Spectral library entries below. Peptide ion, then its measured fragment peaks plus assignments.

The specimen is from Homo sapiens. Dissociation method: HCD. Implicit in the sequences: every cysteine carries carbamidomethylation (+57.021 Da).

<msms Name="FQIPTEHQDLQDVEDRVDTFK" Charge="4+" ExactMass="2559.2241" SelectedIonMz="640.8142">
<x>101.072 102.056 103.055 104.053 110.072 120.081 129.103 130.087 136.076 147.113 159.092 165.103 171.113 173.129 175.087 175.119 187.144 197.129 199.108 200.049 200.139 201.124 207.113 211.144 214.155 215.140 217.098 219.080 219.149 228.135 229.119 235.108 242.081 242.150 244.093 247.075 247.144 249.123 259.108 263.103 272.172 276.135 288.203 294.182 306.161 310.140 313.133 334.156 342.202 348.192 362.102 364.167 383.216 389.218 395.229 413.239 465.209 468.293 550.227 554.787 593.268 597.337 611.280 626.291 663.312 692.327 695.657 711.379 712.382 718.675 723.368 724.679 732.875 762.373 776.402 790.382 799.385 836.453 845.903 854.412 855.407 889.401 891.426 897.460 898.462 922.943 935.526 939.927 940.424 968.490 987.460 1034.484 1037.990 1038.492 1045.532 1082.588 1086.515 1087.015 1132.561 1251.579</x>
<height>32 48 41 28 57 999 122 80 91 122 72 216 32 99 25 66 44 42 28 78 25 102 55 25 38 43 25 33 58 32 54 80 33 24 33 36 33 24 101 31 78 418 28 34 31 27 38 25 43 28 103 38 25 29 69 41 24 149 25 69 24 41 57 46 36 50 33 116 137 41 36 352 29 79 28 31 42 66 33 35 52 54 42 55 135 73 30 28 40 30 26 27 28 67 70 77 32 46 37 36</height>
<label>"imm Q" "imm E" "" "" "imm H" "imm F" "y1-H2O" "y1-NH3" "" "y1" "" "" "internal PT-CO" "" "" "" "" "" "internal PT" "" "" "internal DL-CO" "" "internal IP" "internal QI-CO" "" "" "" "" "" "internal DL" "" "" "internal QI" "internal QD" "" "" "internal TF" "b2-NH3" "" "" "b2" "" "y2" "" "" "" "" "" "" "" "" "y6++" "b3" "y3" "" "internal PTEH" "" "" "y9++" "internal PTEHQ" "" "" "" "" "y17+++" "" "" "" "" "" "y18+++" "y12++" "y19+++" "" "y13++" "" "" "y14-NH3++" "y14++" "" "b15-H2O++" "" "" "" "y15++" "" "" "" "" "y16++" "" "y17++" "y17++ isotope" "" "" "y18++" "y18++ isotope" "" ""</label>
</msms>
Probability: 0.99

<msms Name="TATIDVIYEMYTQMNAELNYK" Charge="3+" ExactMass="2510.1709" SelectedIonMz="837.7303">
<x>119.050 129.102 130.087 136.076 145.097 147.113 167.081 173.092 186.087 187.108 187.144 192.101 195.076 197.129 212.103 215.103 215.138 228.134 229.118 230.113 237.124 247.108 249.159 250.119 256.129 261.090 265.118 267.116 274.140 277.154 292.166 293.114 295.111 310.176 315.130 328.187 330.166 341.218 357.123 369.215 375.167 378.148 393.176 396.160 406.198 407.192 411.223 424.155 424.220 429.233 452.214 466.231 470.224 482.256 484.241 502.252 507.192 520.281 524.310 537.304 542.323 546.760 565.298 583.309 587.219 601.320 602.333 620.294 648.340 666.346 670.252 678.382 696.393 714.403 737.383 751.331 801.347 834.403 851.427 859.457 875.418 877.475 947.434 965.452 966.443 970.486 982.467 988.498 1006.506 1015.448 1093.499 1101.530 1110.527 1112.512 1119.540 1137.549 1194.543 1211.573 1357.625 1374.636</x>
<height>81 136 110 845 403 225 55 356 50 48 196 48 70 59 70 63 72 75 64 265 60 95 53 71 371 49 138 92 207 77 66 267 69 642 54 141 208 111 47 216 59 86 65 57 115 193 112 157 720 99 50 126 130 62 186 144 85 65 92 666 56 70 241 497 51 221 59 106 64 516 59 150 351 157 471 53 53 171 999 132 59 56 66 114 64 54 823 287 173 51 190 57 325 66 184 106 83 364 91 97</height>
<label>"" "y1-H2O" "y1-NH3" "imm Y" "a2" "y1" "" "b2" "internal NA" "internal DV-CO" "internal TI-CO" "" "" "internal TI-H2O" "internal TQ-H2O" "internal DV" "internal TI" "internal LN" "internal ID" "internal TQ" "internal YT-CO" "internal YT-H2O" "internal IY-CO" "" "b3-H2O" "internal EM" "internal YT" "internal MY-CO" "b3" "internal IY" "y2-H2O" "internal YE" "internal MY" "y2" "internal NAE" "internal IDV" "internal TID" "" "" "b4-H2O" "internal YTQ-H2O" "internal MYT-H2O" "internal YTQ" "internal MYT" "internal IYE" "y3-NH3" "" "internal YEM" "y3" "internal TIDV" "" "" "" "" "b5-H2O" "b5" "" "y4-NH3" "" "y4" "" "y9-H2O++" "" "b6-H2O" "internal YEMY" "b6" "" "" "y5-H2O" "y5" "" "" "b7-H2O" "b7" "y6" "" "" "y7-NH3" "y7" "b8-H2O" "" "b8" "" "" "" "" "y8" "b9-H2O" "b9" "" "y9-NH3" "" "y9" "" "" "b10" "y10-NH3" "y10" "" "y11"</label>
</msms>
Probability: 0.99

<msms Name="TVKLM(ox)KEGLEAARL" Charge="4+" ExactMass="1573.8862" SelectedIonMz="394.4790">
<x>101.071 102.055 110.071 115.086 120.081 128.108 129.102 130.050 132.102 136.075 143.118 155.081 155.118 157.133 159.091 173.128 175.120 180.102 183.113 197.128 201.123 211.119 215.642 228.171 246.156 261.127 263.143 271.176 276.136 288.203 299.184 317.193 324.196 325.225 330.202 349.660 353.183 354.228 359.240 362.737 370.664 385.728 389.226 410.209 415.561 424.290 428.216 428.265 430.277 431.925 436.747 437.601 441.255 442.305 444.273 446.238 447.253 452.928 453.259 458.931 459.761 462.797 470.620 473.260 477.294 484.782 485.950 491.953 492.566 493.783 494.794 499.782 508.794 522.795 535.301 541.310 547.296 558.291 559.320 567.302 569.304 582.836 591.846 596.377 614.835 623.845 628.330 655.891 660.375 687.892 688.387 703.387 729.426 752.464 788.472 816.464 840.457 858.464 986.565 987.582</x>
<height>24 191 27 31 38 45 822 23 64 47 63 27 111 36 23 695 31 69 38 36 117 44 35 61 97 45 25 62 43 109 24 160 57 26 66 51 25 26 540 54 31 52 36 43 31 36 40 35 999 34 29 54 30 36 264 67 52 70 85 280 36 37 28 41 33 32 58 178 23 45 84 24 56 26 54 255 28 46 474 120 28 30 72 25 47 180 24 34 87 48 52 35 122 47 27 96 33 94 69 30</height>
<label>"" "imm E" "" "" "" "" "" "" "y1" "" "" "" "" "" "" "a2" "" "" "b2-H2O" "" "b2" "" "y4++" "internal VK" "" "internal LM(ox)" "" "y2-NH3" "internal M(ox)K" "y2" "internal AAR" "" "" "" "" "" "" "" "y3" "" "" "" "" "" "" "b4-H2O" "" "" "y4" "" "" "" "" "b4" "" "" "" "" "" "y12+++" "" "" "" "" "" "y9-H2O++" "" "y13+++" "" "y9++" "" "" "b9++" "" "y10-CH4SO++" "y5-H2O" "" "" "y5" "y10++" "" "" "y11-CH4SO++" "" "y11-H2O++" "y11++" "" "y12-CH4SO++" "" "y12++" "" "" "y7" "" "" "" "y8-H2O" "y8" "y9" ""</label>
</msms>
Probability: 0.99